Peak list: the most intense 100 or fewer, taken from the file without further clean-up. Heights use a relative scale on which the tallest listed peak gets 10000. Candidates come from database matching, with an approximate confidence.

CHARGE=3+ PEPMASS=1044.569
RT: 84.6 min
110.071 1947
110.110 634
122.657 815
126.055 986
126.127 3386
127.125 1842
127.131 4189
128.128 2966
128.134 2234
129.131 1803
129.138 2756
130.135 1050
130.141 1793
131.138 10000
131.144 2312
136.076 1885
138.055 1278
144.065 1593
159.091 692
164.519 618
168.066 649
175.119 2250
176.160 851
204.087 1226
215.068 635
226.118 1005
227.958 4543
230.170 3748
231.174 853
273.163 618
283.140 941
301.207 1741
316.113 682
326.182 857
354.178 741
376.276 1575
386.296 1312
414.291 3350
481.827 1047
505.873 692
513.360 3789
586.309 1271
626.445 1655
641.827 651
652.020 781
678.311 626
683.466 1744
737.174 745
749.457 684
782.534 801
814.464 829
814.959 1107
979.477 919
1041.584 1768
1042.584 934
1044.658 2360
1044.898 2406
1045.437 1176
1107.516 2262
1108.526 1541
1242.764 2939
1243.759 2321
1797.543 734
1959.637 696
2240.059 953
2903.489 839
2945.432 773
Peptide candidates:
1) [+229.1629]-ALVIGVYADEEDK[+229.1629]NDAGILTPAGWR: probable
Molecular formula: C135[13C]8H225N33[15N]2O43
Bonds covered: 10 of 24
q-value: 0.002
Protein's organism: Drosophila melanogaster
Peak identities: y1 +R = 175.119, y5 = 586.309, y10 = 1041.584, y13^2 +K[+229.1629]ND = 814.464, b1 +[+229.1629]-A = 301.207, b2 +L = 414.291, b3 +V = 513.360, b4 +I = 626.445, b5 +G = 683.466, b6 +V = 782.534, a2 = 386.296, PAG internal = 226.118, ADE internal = 316.113, immonium Y = 136.076, immonium W = 159.091, whole tag = 230.170, tag reporter = 126.127, tag reporter = 127.125, tag reporter = 127.131, tag reporter = 128.128, tag reporter = 128.134, tag reporter = 129.131, tag reporter = 129.138, tag reporter = 130.135, tag reporter = 130.141, tag reporter = 131.138, tag reporter = 131.144, whole tag+i = 231.174, y13^2+i = 814.959, y10+i = 1042.584

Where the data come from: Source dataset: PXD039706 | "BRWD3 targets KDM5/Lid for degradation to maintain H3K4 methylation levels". Sampled organism(s): Drosophila melanogaster. Experimental condition: material: embryos; time: 18-24 h after egg laying; extract: anti-HA immunoprecipitation; mixed conditions: BRWD3-HA IP and Oregon-R control IP, 3 replicates each. Proteins were digested with trypsin. Instrument: Orbitrap Fusion, HCD.